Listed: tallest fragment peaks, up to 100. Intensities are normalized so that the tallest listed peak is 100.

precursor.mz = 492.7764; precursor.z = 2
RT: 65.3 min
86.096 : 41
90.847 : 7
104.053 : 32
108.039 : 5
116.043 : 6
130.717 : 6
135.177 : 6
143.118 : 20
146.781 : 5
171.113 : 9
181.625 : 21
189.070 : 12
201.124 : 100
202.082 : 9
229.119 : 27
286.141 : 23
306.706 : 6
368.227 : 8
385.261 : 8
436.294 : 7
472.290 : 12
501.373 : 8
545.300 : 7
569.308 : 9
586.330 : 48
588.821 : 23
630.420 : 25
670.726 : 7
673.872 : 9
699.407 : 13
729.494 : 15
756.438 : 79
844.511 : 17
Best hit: DLGLNSPLR
Match confidence: near certain, 99%
Modified residues: none
Formula: C42H73N13O14
Calculated monoisotopic mass: 983.5400 Da
Precursor mass error: -1.8 ppm
Bond coverage: 5 of 8
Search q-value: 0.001
Measured neutral mass: 983.538 Da
Fragment annotation: 86.096 (imm. L/I), 143.118 (int(LG-CO)), 171.113 (int(LG)), 201.124 (a2+), 202.082 (int(NS)), 229.119 (b2+), 286.141 (b3+), 368.227 (y3-NH3+), 385.261 (y3+), 472.290 (y4+), 569.308 (y5-NH3+), 586.330 (y5+), 699.407 (y6+), 756.438 (y7+)

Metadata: In terms of species, the sample is from Arabidopsis thaliana. Conditions of this sample: genotype: DCS2 overexpression (YFP tag); treatment: immunoprecipitation bait DCS2 (YFP tag). Peptides were produced with trypsin as the protease. The mass spectrometer used was Orbitrap Fusion, with HCD as the fragmentation method.